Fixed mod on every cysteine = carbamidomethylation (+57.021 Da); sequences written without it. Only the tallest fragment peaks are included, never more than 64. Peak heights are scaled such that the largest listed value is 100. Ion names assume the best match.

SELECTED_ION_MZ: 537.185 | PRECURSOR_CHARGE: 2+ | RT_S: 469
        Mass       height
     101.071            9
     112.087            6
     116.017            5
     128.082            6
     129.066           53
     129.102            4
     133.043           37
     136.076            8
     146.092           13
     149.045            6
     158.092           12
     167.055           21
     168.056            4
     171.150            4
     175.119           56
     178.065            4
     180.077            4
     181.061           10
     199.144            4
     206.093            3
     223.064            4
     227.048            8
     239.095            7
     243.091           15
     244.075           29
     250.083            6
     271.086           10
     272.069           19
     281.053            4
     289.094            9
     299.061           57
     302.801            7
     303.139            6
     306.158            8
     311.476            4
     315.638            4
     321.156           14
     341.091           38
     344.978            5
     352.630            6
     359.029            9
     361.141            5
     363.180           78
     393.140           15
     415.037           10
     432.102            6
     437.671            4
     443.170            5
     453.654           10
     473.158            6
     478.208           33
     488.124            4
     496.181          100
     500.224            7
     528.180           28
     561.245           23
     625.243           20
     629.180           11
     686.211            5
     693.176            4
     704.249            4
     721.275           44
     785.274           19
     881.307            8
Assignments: {"a1": 101.071, "Imm-R-NH3": 112.087, "Imm-C(cam)": 133.043, "y1-NH3": 158.092, "y1": 175.119, "b2-H2O": 271.086, "b2-NH3": 272.069, "b2": 289.094, "y2": 306.158, "y6-CH4SO++": 361.141, "y3": 363.180, "y6++": 393.140, "b3-NH3": 432.102, "y7++": 473.158, "y4": 478.208, "parent-H2O++": 528.180, "y5-CH4SO": 561.245, "y5": 625.243, "b5-H2O": 693.176, "y6-CH4SO": 721.275, "y6": 785.274, "y7-CH4SO": 881.307}
Peptide: QCCM[Oxidation]DGMR
Est. probability: 99%
Mods: oxidation on M4
Calculated monoisotopic mass: 1072.3558 Da
Precursor neutral mass: 1072.355 Da
Residues the ladder does not order: none

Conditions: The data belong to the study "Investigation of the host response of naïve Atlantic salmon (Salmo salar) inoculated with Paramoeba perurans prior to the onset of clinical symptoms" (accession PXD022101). The sample is from Salmo salar. Experimental condition: material: blood serum. Digestion of the proteins employed trypsin. Spectra were acquired by HCD fragmentation; the instrument was Q Exactive.